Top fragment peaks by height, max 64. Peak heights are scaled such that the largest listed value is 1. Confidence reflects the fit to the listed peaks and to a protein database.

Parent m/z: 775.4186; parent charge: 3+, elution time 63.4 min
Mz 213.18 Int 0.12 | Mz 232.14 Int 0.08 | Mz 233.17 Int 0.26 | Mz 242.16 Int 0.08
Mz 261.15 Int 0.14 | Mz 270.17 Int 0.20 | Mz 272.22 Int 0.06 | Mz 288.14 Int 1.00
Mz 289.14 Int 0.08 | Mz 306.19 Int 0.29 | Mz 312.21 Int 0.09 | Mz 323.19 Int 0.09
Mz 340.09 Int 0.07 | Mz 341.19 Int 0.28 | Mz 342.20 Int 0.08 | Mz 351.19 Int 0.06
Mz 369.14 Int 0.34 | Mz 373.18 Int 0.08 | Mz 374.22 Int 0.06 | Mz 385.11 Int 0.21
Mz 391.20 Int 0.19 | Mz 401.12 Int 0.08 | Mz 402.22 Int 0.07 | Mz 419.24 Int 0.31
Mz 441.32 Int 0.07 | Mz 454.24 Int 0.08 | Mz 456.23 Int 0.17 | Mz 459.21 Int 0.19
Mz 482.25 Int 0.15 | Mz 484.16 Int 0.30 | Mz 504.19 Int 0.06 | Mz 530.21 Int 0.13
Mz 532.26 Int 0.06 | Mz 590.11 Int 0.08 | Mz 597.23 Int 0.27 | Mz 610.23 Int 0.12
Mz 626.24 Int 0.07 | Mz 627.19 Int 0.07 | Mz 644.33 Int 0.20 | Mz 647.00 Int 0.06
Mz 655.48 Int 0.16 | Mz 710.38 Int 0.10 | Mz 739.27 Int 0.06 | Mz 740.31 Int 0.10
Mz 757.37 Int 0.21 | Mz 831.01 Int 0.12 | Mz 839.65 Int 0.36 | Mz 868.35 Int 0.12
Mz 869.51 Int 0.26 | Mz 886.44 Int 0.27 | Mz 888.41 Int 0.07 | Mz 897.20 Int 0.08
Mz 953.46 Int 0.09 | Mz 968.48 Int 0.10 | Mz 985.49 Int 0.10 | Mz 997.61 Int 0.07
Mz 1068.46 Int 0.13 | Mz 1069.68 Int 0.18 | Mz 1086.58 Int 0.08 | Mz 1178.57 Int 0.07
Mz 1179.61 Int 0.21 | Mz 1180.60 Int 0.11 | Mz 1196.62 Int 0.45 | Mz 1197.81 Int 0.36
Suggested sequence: unassigned
Observed mass: 2323.234 Da

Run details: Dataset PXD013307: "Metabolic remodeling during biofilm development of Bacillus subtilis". The sample under study is from Bacillus subtilis subsp. subtilis NCIB 3610 = ATCC 6051 = DSM 10. Sample details: strain: NCIB 3610; material: pellicle biofilm cells; time: 28 h. Enzyme used for proteolysis: trypsin. Precursors were fragmented using HCD. Fragment m/z values are accurate only to about 0.5.